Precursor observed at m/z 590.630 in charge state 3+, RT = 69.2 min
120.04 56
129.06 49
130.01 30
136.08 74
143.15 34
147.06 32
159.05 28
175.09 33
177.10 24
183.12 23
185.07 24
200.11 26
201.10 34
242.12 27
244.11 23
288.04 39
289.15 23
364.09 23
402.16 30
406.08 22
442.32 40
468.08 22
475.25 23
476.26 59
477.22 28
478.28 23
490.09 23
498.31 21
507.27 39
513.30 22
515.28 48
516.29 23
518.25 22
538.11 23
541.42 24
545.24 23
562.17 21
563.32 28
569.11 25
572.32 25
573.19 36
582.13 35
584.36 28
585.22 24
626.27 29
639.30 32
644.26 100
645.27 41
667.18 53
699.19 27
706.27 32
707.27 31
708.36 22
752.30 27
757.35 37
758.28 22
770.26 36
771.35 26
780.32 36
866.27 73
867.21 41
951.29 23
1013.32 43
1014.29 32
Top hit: FGH[+57.0215]WNANEIELLNR, 50%; alternatively [+57.0215]-FGHWNANEIELLNR, 20%
Too few site-determining ions to place the modification firmly.
Observed mass: 1768.868 Da
Ion assignments (best match): 120.04 is imm F, 159.05 is imm W, 175.09 is y1, 177.10 is a2, 200.11 is b3^2+, 402.16 is y3, 498.31 is b8-18^2+ or y4-17, 507.27 is b8^2+, 515.28 is y4, 626.27 is y5-18, 644.26 is y5, 645.27 is y5 isotope, 699.19 is b5, 752.30 is b6-18, 757.35 is y6, 758.28 is y6 isotope, 770.26 is b6, 1013.32 is b8, 1014.29 is b8 isotope

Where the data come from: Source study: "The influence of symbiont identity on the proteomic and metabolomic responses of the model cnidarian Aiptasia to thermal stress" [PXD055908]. In terms of species, the sample is from Exaiptasia diaphana. The sample: material: host tissue fraction (symbionts removed). Peptides were produced with trypsin as the protease. Spectra from Orbitrap Fusion Lumos, fragmentation method HCD. The fragment scans are low resolution (about ±0.5 m/z).